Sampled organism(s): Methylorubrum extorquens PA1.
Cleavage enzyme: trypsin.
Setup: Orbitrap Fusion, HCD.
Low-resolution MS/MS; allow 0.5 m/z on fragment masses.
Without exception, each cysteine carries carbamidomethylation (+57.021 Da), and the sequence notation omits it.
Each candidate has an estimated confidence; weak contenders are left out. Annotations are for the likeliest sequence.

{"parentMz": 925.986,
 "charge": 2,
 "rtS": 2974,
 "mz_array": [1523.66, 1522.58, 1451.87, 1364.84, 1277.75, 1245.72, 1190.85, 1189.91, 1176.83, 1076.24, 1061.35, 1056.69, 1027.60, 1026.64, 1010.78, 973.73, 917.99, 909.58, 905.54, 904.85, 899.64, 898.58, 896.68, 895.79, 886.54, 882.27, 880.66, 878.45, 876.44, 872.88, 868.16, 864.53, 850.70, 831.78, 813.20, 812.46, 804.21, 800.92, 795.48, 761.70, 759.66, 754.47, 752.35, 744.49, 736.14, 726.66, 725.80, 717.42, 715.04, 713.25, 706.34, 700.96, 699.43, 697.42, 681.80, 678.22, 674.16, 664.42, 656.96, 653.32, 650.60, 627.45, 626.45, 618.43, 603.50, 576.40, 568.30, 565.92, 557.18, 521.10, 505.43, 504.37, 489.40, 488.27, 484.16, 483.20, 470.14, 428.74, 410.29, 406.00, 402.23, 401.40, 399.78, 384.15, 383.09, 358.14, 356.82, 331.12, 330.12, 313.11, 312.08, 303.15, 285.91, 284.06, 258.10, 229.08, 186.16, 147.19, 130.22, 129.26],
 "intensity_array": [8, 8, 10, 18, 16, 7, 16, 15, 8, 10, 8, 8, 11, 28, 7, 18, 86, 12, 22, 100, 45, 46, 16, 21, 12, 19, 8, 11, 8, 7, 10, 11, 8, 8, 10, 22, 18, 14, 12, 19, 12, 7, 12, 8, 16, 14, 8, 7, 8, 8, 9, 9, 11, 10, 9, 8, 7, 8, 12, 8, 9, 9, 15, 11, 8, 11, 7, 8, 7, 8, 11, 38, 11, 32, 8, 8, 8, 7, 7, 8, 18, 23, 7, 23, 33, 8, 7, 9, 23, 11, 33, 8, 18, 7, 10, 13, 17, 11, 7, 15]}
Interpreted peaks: y(1) +K at 147.19, y(3) +GV at 303.15, y(5) +SN at 504.37, y(9) at 898.58, y(10) +K at 1026.64, y(15) 2+ at 761.70, b(2) +[+43.0058]-GQ at 229.08, b(3) +T at 330.12, b(5) +AS at 488.27, y(9)-H2O at 880.66, b(3)-H2O at 312.08, b(4)-H2O at 383.09, b(5)-H2O at 470.14, b(6)-H2O at 557.18, b(5) 13C at 489.40, y(5) 13C at 505.43, y(10) 13C at 1027.60
Suggested sequence: [+43.0058]-GQTASSSYKPALLSNGVK
Certainty: 0.90
Elemental formula: C79H131N23O28 | Backbone bonds with an ion: 8 of 17 | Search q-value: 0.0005 | Protein: Elongation factor P (efp, B7KT38) | Position in protein: 143-160 | Protein's organism: Methylorubrum extorquens | Stretches of unproven order: G1-Q2, A4-S5, S6-Y8, P10-L13, S14-N15, G16-V17